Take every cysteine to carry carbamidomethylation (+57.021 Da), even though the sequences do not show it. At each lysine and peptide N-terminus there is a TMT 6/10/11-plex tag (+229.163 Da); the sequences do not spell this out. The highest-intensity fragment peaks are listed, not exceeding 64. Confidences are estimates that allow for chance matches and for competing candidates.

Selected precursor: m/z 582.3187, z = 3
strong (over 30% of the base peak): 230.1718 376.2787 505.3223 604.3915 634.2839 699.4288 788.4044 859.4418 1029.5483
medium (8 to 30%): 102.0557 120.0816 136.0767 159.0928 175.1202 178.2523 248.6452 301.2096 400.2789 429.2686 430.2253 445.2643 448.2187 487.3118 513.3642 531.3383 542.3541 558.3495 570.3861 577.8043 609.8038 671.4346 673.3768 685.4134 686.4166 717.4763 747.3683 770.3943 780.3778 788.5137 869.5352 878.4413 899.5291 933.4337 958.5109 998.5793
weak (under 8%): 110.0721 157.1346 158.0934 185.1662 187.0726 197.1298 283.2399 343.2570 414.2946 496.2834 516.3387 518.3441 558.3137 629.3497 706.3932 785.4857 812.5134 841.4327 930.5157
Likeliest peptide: LGLGELGELGESGER, 99%
Modified residues: only the fixed ones; Mass error: +7.8 ppm; Bonds covered: 11 of 14; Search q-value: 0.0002; From protein: Alkyl hydroperoxide reductase F subunit (Dhaf_0477, B8FTZ5); Organism: Desulfitobacterium hafniense; Measured neutral mass: 1743.934 Da; Residues whose order the peaks leave open: G10-E11, S12-E14
Peak labels:
- y1, 175.1202
- y4, 448.2187
- y6, 634.2839
- y7, 747.3683
- y9, 933.4337
- b1, 343.2570
- b2, 400.2789
- b3, 513.3642
- b4, 570.3861
- b5, 699.4288
- b6, 812.5134
- b7, 869.5352
- b8, 998.5793
- y1-NH3, 158.0934
- a5, 671.4346
- E immonium, 102.0557
- intact tag, 230.1718

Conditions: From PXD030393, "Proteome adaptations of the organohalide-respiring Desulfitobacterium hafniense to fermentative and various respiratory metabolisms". Species of origin: Desulfitobacterium hafniense DCB-2. Digestion: trypsin. Instrument: Orbitrap Fusion Lumos, HCD.